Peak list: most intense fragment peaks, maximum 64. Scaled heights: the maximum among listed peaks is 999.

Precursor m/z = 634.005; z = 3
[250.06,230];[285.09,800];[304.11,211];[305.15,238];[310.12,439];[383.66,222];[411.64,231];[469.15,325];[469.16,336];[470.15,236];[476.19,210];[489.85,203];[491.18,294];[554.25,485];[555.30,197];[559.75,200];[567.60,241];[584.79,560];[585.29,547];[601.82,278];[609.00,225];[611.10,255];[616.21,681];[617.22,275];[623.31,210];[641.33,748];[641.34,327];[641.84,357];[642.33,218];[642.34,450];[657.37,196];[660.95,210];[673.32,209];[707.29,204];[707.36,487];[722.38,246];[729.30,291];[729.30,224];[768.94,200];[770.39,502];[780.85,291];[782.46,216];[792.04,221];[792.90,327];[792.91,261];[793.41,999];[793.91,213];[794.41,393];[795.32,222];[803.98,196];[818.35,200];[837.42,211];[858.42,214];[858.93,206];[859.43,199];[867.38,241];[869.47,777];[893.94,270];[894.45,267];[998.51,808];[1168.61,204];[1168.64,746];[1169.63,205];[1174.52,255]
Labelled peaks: [(305.15, "y3+"), (555.30, "y5+"), (642.34, "y6+"), (770.39, "y7+"), (869.47, "y8+"), (998.51, "y9+"), (1168.64, "y11+"), (584.79, "y11++"), (641.33, "y12++"), (707.36, "y13++"), (793.41, "y15++"), (858.42, "y16++"), (893.94, "y17++"), (673.32, "b13++"), (1169.63, "y11+ M+1")]
Suggested sequence: LAMTAMLGLEVQSHITGK
Confidence: weak
Alternatives: LAMTAMLGLEVQSHLTGK (weak)
The I/L forms fit the peaks equally well.
Precursor neutral mass: 1898.993 Da

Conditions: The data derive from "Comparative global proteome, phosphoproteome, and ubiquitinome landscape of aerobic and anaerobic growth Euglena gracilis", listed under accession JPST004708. The sample is from Euglena gracilis. Guanidine lysis, reduction/alkylation, methanol/chloroform precipitation, Trypsin/Lys-C digestion; K-epsilon-GG peptide immunoaffinity enrichment; nanoElute 2 LC with timsTOF HT, 60 min DDA, FragPipe search. The sample: strain: NIES-48; material: cells; treatment: anaerobic (sealed, dark, no shaking, 2 days); medium: nitrogen-free modified Cramer-Myers medium pH 3.5; extract: K-epsilon-GG ubiquitin remnant peptide enrichment; method: timsTOF HT, 60 min gradient, DDA. The protease here was trypsin. The fragment scans are low resolution (about ±0.5 m/z).